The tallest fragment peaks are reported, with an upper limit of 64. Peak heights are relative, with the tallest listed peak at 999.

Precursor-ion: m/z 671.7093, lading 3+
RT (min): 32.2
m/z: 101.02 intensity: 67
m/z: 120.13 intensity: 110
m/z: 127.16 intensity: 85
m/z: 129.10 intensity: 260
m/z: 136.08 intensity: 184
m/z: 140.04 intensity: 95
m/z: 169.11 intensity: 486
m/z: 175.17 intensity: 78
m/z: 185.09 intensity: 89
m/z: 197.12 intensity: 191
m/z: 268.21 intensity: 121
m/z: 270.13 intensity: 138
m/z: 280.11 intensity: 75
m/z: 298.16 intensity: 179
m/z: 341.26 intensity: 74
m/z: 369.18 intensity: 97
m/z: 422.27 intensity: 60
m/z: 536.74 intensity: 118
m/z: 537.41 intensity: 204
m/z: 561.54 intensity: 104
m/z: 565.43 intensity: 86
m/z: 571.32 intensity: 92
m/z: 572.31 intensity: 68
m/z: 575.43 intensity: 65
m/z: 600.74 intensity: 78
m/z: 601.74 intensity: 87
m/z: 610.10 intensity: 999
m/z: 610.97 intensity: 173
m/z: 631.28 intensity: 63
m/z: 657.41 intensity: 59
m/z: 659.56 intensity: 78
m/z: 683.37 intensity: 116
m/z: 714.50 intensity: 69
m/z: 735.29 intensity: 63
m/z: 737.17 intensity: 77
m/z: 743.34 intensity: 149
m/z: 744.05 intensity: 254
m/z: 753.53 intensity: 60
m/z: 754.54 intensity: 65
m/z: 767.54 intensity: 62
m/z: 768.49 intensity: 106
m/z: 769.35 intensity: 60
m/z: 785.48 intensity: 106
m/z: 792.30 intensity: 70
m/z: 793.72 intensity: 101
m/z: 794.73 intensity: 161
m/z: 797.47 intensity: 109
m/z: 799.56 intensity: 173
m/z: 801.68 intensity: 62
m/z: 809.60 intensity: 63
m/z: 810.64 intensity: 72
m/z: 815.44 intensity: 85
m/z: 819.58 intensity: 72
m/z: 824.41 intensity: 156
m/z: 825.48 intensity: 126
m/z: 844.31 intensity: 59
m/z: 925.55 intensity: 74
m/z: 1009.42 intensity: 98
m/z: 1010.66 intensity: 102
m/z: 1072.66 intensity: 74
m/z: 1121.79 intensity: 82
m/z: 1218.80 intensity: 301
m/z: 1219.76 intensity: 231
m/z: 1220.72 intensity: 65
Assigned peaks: 683.37 [y(6)]; 797.47 [y(7) +N]; 925.55 [y(8) +K]; 1121.79 [y(10) +PV]; 561.54 [y(10)^2]; 1218.80 [y(11) +P]; 610.10 [y(11)^2]; 659.56 [y(12)^2 +V]; 743.34 [y(14)^2 +PA]; 714.50 [b(14)^2]; 801.68 [b(16)^2 +SS]; 129.10 [y(1)-H2O]; 767.54 [a(8)]; 1219.76 [y(11) iso1]
Likeliest peptide: ETPVTPAVPPVKNPSSHKK (very strong)
Mods: none
Chemical formula: C90H149N25O27
Calculated mass: 2012.1055 Da
Share of listed intensity explained: 33%
Bond coverage: 9 of 18
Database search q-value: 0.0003
Protein's organism: Mus musculus
Order taken from the database: E1-T5, P6-A7, P10-V11, H17-K19

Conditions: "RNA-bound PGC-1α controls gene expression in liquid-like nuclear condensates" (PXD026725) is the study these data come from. Material from Mus musculus was analysed. Protease: trypsin. Low-resolution MS/MS; allow 0.5 m/z on fragment masses.